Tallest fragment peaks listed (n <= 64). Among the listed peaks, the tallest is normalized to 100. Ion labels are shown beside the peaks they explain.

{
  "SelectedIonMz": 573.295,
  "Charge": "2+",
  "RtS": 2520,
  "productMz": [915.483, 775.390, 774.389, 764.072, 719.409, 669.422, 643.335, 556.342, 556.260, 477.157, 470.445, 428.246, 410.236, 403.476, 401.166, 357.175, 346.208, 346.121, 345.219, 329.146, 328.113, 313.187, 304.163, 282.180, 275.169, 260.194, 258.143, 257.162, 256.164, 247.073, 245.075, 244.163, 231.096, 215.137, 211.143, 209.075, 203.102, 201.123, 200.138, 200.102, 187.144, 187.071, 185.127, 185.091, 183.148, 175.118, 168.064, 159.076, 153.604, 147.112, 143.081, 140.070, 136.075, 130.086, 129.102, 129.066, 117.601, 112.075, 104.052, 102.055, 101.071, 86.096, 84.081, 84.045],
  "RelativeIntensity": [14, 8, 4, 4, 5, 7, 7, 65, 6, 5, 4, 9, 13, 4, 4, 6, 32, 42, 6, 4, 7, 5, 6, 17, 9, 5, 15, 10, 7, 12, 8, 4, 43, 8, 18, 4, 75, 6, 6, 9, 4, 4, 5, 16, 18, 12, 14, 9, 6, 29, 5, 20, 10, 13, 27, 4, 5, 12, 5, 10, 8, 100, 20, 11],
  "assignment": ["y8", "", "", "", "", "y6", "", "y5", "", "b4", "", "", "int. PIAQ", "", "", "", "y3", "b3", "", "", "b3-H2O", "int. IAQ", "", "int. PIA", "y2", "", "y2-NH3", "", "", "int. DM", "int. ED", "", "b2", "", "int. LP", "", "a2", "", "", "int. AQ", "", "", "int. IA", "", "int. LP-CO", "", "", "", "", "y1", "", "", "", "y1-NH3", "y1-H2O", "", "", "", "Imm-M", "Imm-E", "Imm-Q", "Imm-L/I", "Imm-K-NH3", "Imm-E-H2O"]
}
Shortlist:
1. TEDMLPIAQK - firm, 99%
Calculated monoisotopic mass: 1144.5798 Da
Matched intensity: 72%
Bonds covered: 7 of 9
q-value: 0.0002
Precursor neutral mass: 1144.575 Da
Order not fixed by the main ion series: T1-E2, P6-I7

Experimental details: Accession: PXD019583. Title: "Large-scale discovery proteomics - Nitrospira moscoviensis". Sample origin: Nitrospira moscoviensis. Digested with trypsin. Spectrometer: Q Exactive.